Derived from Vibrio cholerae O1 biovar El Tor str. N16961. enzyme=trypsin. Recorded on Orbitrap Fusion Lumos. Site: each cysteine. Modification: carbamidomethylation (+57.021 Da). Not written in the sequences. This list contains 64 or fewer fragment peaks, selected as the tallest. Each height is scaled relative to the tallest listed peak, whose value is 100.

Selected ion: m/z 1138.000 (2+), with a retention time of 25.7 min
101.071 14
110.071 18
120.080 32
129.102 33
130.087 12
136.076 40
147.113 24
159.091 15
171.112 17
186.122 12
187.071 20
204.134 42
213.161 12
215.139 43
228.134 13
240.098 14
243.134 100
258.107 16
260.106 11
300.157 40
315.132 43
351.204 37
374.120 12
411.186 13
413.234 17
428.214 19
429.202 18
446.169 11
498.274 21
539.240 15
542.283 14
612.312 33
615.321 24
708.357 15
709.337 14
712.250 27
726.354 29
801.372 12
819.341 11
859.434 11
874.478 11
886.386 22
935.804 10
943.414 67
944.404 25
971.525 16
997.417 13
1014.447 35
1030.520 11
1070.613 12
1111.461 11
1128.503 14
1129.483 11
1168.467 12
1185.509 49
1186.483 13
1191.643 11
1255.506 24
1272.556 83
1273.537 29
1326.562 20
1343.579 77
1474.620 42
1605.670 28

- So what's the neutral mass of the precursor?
  Multiplying (m/z − 1.00728) by 2 gives a neutral mass of 2273.985 Da.

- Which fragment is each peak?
  147.113,y1
204.134,y2
351.204,y3
498.274,y4
612.312,y5
726.354,y6
886.386,y7
943.414,y8
1014.447,y9
1128.503,y10
1185.509,y11
1272.556,y12
1343.579,y13
1474.620,y14
1605.670,y15
243.134,b2
413.234,b4
542.283,b5
801.372,b7
129.102,y1-18
130.087,y1-17
186.122,y2-18
709.337,y6-17
997.417,y9-17
1111.461,y10-17
1168.467,y11-17
1255.506,y12-17
1326.562,y13-17
215.139,a2
1129.483,precursor-17^2
171.112,int IG
187.071,int GE
240.098,int EQ-18
258.107,int EQ
260.106,int QM
300.157,int EIG
315.132,int GEQ
428.214,int IGEQ
446.169,int GEQM
101.071,Q immonium
120.080,F immonium

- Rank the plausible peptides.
  1. LEIGEQMMASGNAGCNNFFGK - 0.98

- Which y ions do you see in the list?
  y1, y2, y3, y4, y5, y6, y7, y8, y9, y10, y11, y12, y13, y14 and y15.

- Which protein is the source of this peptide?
  Heat shock protein HslJ (VC_1663, Q9KRH9), residues 61 to 81.

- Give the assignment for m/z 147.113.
  m/z 147.113 is labelled y1, which refers to the last residue (K), charge 1+.